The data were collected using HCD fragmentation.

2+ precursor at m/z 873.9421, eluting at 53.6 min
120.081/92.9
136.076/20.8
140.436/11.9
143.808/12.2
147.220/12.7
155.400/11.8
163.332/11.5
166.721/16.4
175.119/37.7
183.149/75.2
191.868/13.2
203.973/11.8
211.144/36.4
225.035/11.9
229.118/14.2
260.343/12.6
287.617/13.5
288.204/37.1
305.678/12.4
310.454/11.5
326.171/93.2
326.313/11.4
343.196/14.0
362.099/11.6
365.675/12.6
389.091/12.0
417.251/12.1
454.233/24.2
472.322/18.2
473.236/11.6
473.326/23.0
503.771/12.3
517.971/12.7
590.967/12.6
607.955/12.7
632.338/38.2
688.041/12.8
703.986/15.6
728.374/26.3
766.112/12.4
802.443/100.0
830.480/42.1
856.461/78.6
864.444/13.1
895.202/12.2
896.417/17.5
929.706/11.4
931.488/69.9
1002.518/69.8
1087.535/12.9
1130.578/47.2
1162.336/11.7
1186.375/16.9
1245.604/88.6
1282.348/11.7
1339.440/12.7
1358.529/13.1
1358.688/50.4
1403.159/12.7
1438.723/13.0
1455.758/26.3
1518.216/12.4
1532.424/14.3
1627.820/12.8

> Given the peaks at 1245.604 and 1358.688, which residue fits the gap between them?
Observed difference: 113.084. Matching residue: leucine or isoleucine (L/I). Residue mass: 113.084.

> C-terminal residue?
R (arginine).

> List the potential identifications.
SGFPLDQAEGLSQEIR
Match confidence: firm
Alternative assignments: none in contention

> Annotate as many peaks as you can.
imm F 120.081
y1 175.119
int. PL-CO 183.149
int. PL 211.144
int. LD 229.118
y2 288.204
int. PLD 326.171
y3 417.251
int. PLDQ 454.233
y5 632.338
y13^2 728.374
y7 802.443
y8 931.488
y9 1002.518
y10 1130.578
y11 1245.604
y12 1358.688
y13-NH3 1438.723
y13 1455.758

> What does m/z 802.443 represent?
The peak at m/z 802.443 is y7: the last 7 residues (GLSQEIR), charge 1+.

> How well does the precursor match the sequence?
Theoretical m/z = 873.9365, thus error = +6.4 ppm.

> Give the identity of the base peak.
For m/z 802.443, the assignment is y7: the last 7 residues (GLSQEIR), charge 1+.